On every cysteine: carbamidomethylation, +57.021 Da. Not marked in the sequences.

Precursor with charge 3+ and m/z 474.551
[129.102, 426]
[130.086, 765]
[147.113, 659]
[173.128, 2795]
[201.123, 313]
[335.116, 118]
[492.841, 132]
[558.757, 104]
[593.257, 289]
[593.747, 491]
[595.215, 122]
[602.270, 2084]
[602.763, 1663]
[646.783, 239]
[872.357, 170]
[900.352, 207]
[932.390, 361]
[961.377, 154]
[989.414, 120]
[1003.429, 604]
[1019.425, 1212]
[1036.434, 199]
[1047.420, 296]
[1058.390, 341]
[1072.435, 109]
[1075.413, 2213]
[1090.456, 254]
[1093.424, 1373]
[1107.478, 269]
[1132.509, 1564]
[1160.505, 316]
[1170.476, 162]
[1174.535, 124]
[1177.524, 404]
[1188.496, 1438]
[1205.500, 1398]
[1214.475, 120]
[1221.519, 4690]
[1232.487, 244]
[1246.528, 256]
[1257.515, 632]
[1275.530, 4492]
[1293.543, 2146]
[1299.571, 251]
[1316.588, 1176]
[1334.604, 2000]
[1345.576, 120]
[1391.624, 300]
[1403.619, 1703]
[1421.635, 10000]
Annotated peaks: nothing assigned
Match: no reliable match

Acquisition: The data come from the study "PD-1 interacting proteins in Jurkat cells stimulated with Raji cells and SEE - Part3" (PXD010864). The sample analysed here came from Homo sapiens. Conditions of this sample: strain: Jurkat T cells with Raji B cells; material: cell lysate; extract: Strep-Tactin affinity purification of PD-1 complexes. The peptides result from digestion with trypsin. Recorded on Orbitrap Fusion Lumos. The software merged each recognised isotope cluster into one peak at charge 1.